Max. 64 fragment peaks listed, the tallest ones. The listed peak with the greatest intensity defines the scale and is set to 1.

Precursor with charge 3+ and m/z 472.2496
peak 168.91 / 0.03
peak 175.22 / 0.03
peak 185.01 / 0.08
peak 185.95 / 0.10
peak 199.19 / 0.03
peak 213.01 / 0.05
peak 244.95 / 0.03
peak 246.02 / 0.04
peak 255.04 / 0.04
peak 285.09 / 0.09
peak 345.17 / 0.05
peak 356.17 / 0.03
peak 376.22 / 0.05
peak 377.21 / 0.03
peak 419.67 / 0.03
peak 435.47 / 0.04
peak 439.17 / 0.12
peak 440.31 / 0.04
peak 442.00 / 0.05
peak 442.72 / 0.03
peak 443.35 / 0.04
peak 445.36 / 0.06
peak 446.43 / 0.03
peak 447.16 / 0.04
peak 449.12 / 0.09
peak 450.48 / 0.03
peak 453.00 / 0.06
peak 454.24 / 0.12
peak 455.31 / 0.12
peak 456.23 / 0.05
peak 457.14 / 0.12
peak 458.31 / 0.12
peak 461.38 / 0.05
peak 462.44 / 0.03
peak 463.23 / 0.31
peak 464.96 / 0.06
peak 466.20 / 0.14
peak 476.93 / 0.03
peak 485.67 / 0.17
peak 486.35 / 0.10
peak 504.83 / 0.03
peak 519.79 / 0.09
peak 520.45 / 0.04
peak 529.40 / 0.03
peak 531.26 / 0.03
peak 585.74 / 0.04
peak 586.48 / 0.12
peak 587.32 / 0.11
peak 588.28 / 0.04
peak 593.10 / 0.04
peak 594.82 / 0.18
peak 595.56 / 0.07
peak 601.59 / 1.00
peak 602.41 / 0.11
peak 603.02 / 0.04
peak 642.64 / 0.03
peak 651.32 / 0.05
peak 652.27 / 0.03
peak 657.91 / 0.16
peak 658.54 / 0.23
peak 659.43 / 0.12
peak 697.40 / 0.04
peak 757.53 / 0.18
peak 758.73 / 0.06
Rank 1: LIVQFGSS[Phospho]KIDK
Posterior probability: 0.70
Other contenders: LIVQFGS[Phospho]SKIDK, 0.30
Species: Mus musculus; Precursor neutral mass: 1413.727 Da
Peak assignments (first sequence): [(454.24, "b4"), (457.14, "b8^2"), (486.35, "y4-17"), (594.82, "y10^2"), (601.59, "b5"), (602.41, "b5 13C"), (658.54, "b6"), (659.43, "b6 13C"), (757.53, "y6")]

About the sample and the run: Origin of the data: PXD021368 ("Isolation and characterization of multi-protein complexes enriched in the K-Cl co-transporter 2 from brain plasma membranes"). Taxonomy: Mus musculus. Kcc2-containing protein complexes were affinity purified from mouse forebrain plasma membranes and resolved by BN-PAGE into 300, 600 and 800 kDa bands. Bands were analysed by label-free LC-MS/MS against IgG control IPs to find Kcc2-associated proteins. A separate SDS-PAGE band was used to map Kcc2 phosphorylation sites. Experimental condition: material: forebrain plasma membrane. Instrument: LTQ Orbitrap Velos. The fragment scans are low resolution (about ±0.5 m/z).